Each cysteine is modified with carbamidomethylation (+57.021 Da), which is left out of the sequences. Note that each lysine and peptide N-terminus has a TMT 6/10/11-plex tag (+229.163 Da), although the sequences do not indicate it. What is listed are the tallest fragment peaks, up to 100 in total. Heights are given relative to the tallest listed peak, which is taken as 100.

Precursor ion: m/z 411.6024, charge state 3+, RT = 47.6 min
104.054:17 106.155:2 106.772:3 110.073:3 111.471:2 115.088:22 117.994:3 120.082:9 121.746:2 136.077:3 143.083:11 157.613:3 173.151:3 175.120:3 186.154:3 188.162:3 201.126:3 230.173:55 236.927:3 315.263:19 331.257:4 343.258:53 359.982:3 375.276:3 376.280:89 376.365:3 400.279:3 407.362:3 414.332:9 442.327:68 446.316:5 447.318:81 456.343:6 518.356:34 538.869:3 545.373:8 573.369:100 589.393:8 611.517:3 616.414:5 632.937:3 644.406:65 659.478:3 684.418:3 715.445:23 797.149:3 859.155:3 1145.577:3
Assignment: IVMAAAAK [99%]
Molecular formula: C50[13C]8H103N11[15N]2O13S
Calculated monoisotopic mass: 1231.7728 Da
Precursor mass error: +10.2 ppm
Share of listed intensity explained: 87%
Cleavages seen: 7 of 7
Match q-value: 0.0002
Observed mass: 1231.785 Da
Order not shown by the fragments: none
Peak identities: 573.369 b3 | 376.280 y1 | 447.318 y2 | 442.327 b2 | 644.406 b4 | 230.173 intact tag | 343.258 b1 | 518.356 y3 | 715.445 b5 | 115.088 AA-CO internal | 315.263 a1 | 104.054 immonium M | 143.083 AA internal | 414.332 a2 | 545.373 a3 | 589.393 y4 | 616.414 a4

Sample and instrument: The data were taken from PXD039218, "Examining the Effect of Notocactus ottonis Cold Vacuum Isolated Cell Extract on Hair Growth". Sample details: organism: Mus musculus; material: skin; treatment: vehicle (propylene glycol, ethanol, water); time: 1 week; fraction: 4. The proteins had been digested by trypsin. Data were collected with HCD fragmentation on Q Exactive.